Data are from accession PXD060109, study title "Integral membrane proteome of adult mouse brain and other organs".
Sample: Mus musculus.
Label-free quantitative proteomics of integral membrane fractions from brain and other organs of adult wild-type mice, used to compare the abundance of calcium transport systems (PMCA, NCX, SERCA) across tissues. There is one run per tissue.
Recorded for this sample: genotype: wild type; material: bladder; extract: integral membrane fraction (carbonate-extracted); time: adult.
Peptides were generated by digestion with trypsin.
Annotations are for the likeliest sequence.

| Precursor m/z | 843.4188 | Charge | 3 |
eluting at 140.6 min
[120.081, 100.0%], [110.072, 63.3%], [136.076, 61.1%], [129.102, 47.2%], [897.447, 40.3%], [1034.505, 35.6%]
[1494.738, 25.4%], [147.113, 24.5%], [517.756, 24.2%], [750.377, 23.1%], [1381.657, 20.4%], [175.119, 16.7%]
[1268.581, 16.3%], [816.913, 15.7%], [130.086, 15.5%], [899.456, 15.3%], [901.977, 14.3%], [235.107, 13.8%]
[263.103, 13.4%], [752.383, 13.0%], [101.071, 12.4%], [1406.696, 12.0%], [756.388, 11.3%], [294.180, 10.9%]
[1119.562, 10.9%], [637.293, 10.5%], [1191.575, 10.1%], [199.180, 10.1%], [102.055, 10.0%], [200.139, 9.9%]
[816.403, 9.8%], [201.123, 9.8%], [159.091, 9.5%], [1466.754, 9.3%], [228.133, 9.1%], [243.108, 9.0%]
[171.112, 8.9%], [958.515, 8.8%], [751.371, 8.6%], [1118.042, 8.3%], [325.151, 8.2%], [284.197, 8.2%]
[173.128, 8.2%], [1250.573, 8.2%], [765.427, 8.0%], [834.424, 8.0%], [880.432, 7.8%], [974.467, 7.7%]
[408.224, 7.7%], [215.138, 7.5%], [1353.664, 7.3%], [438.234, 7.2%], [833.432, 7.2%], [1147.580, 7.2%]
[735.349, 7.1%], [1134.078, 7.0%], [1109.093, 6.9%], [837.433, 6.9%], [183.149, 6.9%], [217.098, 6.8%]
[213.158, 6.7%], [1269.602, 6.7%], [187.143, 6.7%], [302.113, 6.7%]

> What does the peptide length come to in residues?
It has 20 residues.

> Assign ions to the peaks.
102.055 [immonium E]; 110.072 [immonium H]; 120.081 [immonium F]; 129.102 [y1-H2O]; 130.086 [y1-NH3]; 136.076 [immonium Y]; 147.113 [y1]; 187.143 [internal LT-CO]; 200.139 [internal IN-CO]; 215.138 [internal LT]; 228.133 [internal IN]; 235.107 [a2]; 263.103 [b2]; 294.180 [y2]; 408.224 [y3]; 517.756 [y8^2+]; 637.293 [y5]; 750.377 [y6]; 816.403 [b13^2+]; 897.447 [y7]; 1034.505 [y8]; 1118.042 [b18^2+]; 1147.580 [y9]; 1191.575 [b19^2+]; 1250.573 [b10-H2O]; 1268.581 [b10]; 1353.664 [a11]; 1381.657 [b11]; 1466.754 [a12]; 1494.738 [b12]

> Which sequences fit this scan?
* FDYDDERLLTIIHFINDNFK	99%

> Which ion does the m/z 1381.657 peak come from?
Identity of m/z 1381.657: b11 - the first 11 residues (FDYDDERLLTI), charge 1+.

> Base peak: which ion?
That's immonium F at m/z 120.081, in other words the immonium ion of phenylalanine.

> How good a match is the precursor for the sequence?
Referenced to the computed m/z of 843.4201, the error is -1.5 ppm.